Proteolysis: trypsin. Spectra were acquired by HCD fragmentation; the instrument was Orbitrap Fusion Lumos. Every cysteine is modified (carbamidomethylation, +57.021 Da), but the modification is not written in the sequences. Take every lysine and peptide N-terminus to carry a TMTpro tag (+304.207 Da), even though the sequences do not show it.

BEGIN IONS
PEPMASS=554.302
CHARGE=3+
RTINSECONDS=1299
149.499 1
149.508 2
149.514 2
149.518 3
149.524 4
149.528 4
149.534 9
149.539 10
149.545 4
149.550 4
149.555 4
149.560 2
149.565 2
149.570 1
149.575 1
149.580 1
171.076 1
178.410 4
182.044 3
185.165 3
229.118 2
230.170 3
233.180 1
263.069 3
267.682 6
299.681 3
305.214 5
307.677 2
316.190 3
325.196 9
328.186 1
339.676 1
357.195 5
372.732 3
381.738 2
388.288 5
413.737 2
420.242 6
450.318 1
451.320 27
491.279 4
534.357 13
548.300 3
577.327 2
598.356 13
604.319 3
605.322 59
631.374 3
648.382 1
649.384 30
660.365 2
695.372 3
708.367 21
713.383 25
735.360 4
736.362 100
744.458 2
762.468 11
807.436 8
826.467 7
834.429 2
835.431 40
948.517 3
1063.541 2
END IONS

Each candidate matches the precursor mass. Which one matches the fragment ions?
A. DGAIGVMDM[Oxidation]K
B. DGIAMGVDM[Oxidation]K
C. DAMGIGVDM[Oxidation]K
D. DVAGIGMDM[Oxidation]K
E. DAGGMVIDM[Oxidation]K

Candidate E. The number of matched b and y ions is 9 for A, 8 for B, 9 for C, 8 for D and 15 for E.

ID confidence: confident, 99%
What each peak is: 736.362 (b(5)), 605.322 (b(4)), 835.431 (b(6)), 649.384 (y(3)-64), 451.320 (y(1)), 713.383 (y(3)), 708.367 (a(5)), 534.357 (y(2)-64), 598.356 (y(2)), 762.468 (y(4)-64), 325.196 (y(3)-64(2+)), 807.436 (a(6)), 826.467 (y(4)), 267.682 (y(2)-64(2+)), 420.242 (b(1)), 305.214 (cleaved tag), 357.195 (y(3)(2+)), 491.279 (b(2)), 299.681 (y(2)(2+)), 548.300 (b(3)), 948.517 (b(7)), 695.372 (y(3)-18), 263.069 (internal DM[Oxidation]), 413.737 (y(4)(2+)), 577.327 (a(4)), 1063.541 (b(8)), 381.738 (y(4)-64(2+)), 229.118 (internal ID), 328.186 (internal VID)